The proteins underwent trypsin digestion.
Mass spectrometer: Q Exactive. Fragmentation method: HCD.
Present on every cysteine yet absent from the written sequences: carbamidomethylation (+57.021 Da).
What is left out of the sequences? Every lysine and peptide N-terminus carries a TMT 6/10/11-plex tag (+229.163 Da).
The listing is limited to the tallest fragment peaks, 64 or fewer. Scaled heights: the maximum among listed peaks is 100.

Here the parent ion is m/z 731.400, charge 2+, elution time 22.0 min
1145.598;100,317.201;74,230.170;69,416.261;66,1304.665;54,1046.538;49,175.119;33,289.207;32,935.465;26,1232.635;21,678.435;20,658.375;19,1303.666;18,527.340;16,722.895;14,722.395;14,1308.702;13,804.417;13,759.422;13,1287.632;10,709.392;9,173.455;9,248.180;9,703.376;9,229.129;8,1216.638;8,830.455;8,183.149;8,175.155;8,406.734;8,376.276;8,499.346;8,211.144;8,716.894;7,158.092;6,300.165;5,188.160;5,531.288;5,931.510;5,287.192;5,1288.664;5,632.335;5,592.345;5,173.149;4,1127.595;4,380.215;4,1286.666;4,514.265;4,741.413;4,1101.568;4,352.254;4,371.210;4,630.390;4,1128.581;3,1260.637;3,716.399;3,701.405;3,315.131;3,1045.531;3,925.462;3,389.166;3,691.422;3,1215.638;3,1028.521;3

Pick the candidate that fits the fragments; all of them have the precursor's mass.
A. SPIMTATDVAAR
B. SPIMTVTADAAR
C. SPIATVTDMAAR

A = SPIMTATDVAAR.

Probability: 0.99
Peak annotations: 158.092 = y(1)-NH3+ | 175.119 = y(1)+ | 183.149 = int(PI-CO) | 211.144 = int(PI) | 229.129 = y(2)-NH3+ | 230.170 = tag ion | 289.207 = a(1)+ | 300.165 = y(3)-NH3+ | 317.201 = b(1)+ | 389.166 = int(TATD) | 416.261 = y(4)+ | 499.346 = a(3)+ | 514.265 = y(5)-NH3+ | 527.340 = b(3)+ | 531.288 = y(5)+ | 632.335 = y(6)+ | 658.375 = b(4)+ | 703.376 = y(7)+ | 722.395 = precursor-H2O++ | 722.895 = precursor-NH3++ | 741.413 = b(5)-H2O+ | 759.422 = b(5)+ | 804.417 = y(8)+ | 830.455 = b(6)+ | 931.510 = b(7)+ | 935.465 = y(9)+ | 1028.521 = b(8)-H2O+ | 1046.538 = b(8)+ | 1127.595 = b(9)-H2O+ | 1128.581 = y(11)-NH3+ | 1145.598 = b(9)+ | 1216.638 = b(10)+